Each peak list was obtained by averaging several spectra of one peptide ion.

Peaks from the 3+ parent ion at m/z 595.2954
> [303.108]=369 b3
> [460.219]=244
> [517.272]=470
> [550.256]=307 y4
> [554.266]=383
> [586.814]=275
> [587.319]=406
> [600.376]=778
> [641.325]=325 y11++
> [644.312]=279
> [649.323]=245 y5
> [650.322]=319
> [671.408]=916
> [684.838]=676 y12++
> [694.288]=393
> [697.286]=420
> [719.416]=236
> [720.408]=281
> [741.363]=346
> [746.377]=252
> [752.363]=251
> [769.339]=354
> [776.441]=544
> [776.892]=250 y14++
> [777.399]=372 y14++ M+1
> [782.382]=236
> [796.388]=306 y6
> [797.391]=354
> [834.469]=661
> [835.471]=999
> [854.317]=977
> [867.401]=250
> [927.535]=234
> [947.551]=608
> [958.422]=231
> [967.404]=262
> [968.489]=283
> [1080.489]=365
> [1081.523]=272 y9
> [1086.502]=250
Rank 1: AC[+57.0215]ALSISDGLFVC[+57.0215]KDK
Confidence in the match: high
Modified residues: carbamidomethylation on C2 and carbamidomethylation on C13
Explained intensity: 20%
Cleavages seen: 8 of 15

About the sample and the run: Species sampled: Zea mays. How were the ions fragmented? By CID.